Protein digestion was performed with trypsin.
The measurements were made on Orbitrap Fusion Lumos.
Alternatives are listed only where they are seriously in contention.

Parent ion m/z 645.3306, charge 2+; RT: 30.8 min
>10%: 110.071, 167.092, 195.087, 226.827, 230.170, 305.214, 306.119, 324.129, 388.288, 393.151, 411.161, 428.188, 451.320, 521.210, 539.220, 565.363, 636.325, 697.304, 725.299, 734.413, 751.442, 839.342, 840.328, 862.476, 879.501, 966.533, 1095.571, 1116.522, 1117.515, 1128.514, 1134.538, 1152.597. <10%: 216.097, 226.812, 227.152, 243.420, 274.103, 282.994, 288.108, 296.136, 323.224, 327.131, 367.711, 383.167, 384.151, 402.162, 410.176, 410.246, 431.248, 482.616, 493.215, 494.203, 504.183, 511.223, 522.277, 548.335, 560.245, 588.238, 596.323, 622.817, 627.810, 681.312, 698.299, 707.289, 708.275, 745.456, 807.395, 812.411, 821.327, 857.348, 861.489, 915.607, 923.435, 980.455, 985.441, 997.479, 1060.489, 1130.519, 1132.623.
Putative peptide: HGESQWNK(+304.21), probability 99%
Monoisotopic mass: 1288.6485 Da
Explained intensity: 71%
Bond coverage: 7 of 7
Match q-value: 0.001
Residues the ladder does not order: none
Peak labels:
* 565.363 = y2
* 751.442 = y3
* 110.071 = imm(H)
* 195.087 = b2
* 451.320 = y1
* 306.119 = b3-H2O
* 324.129 = b3
* 539.220 = b5
* 1152.597 = y7
* 966.533 = y5
* 521.210 = b5-H2O
* 636.325 = parent-H2O^2
* 725.299 = b6
* 697.304 = a6
* 839.342 = b7
* 305.214 = tag ion
* 393.151 = b4-H2O
* 411.161 = b4
* 1095.571 = y6
* 879.501 = y4
* 862.476 = y4-NH3
* 734.413 = y3-NH3
* 167.092 = a2
* 511.223 = a5
* 216.097 = int SQ
* 548.335 = y2-NH3
* 821.327 = b7-H2O
* 708.275 = b6-NH3
* 296.136 = a3
* 383.167 = a4
* 274.103 = int GES
* 861.489 = y4-H2O
* 707.289 = b6-H2O
* 402.162 = int GESQ